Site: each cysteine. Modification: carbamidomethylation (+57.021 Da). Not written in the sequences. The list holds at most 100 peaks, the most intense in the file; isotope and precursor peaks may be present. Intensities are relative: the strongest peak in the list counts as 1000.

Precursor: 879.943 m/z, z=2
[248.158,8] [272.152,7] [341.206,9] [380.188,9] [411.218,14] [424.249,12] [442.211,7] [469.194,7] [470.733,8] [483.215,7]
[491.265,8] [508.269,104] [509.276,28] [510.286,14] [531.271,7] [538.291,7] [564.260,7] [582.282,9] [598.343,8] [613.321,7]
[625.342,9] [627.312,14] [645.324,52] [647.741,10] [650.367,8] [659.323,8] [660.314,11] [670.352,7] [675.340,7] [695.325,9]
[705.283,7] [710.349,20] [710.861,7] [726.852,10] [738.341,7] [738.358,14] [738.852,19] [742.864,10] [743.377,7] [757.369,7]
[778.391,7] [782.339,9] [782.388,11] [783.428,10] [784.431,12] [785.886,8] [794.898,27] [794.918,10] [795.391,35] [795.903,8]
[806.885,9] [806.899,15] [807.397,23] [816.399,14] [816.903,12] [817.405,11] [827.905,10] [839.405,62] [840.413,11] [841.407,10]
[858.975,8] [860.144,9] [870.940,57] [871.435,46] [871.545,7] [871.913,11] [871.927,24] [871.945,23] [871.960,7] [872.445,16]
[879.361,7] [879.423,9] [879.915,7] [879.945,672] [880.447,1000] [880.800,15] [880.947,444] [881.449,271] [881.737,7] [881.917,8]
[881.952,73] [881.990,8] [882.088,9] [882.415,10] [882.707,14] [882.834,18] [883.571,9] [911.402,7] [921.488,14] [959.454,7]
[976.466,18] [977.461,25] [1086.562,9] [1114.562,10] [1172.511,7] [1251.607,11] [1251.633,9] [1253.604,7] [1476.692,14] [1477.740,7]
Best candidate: AVIGTNNIHGHHPYTK
Certainty: 99%
Chemical formula: C78H119N25O22
Explained intensity: 79%
Cleavages seen: 12 of 15
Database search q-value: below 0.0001
Assigned peaks: 248.158 = y2; 411.218 = y3; 424.249 = b5-H2O; 508.269 = y4; 509.276 = y4+i; 538.291 = b6-H2O; 627.312 = y5-H2O; 645.324 = y5; 659.323 = y11(2+); 670.352 = b7; 738.358 = y13(2+); 782.388 = y6; 783.428 = b8; 785.886 = y14-H2O(2+); 794.898 = y14(2+); 806.899 = b15(2+); 807.397 = b15(2+)+i; 839.405 = y7; 840.413 = y7+i; 870.940 = prec-H2O(2+); 871.435 = prec-H2O(2+)+i; 879.945 = prec(2+); 880.447 = prec(2+)+i; 880.947 = prec(2+)+2i; 881.449 = prec(2+)+3i; 959.454 = y8-NH3; 976.466 = y8; 1114.562 = b11; 1251.633 = b12

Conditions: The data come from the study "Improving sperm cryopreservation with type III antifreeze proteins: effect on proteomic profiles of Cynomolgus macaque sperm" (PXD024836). Recorded for this sample: organism: Macaca fascicularis; material: sperm. The digesting enzyme was trypsin. Acquired on timsTOF Pro.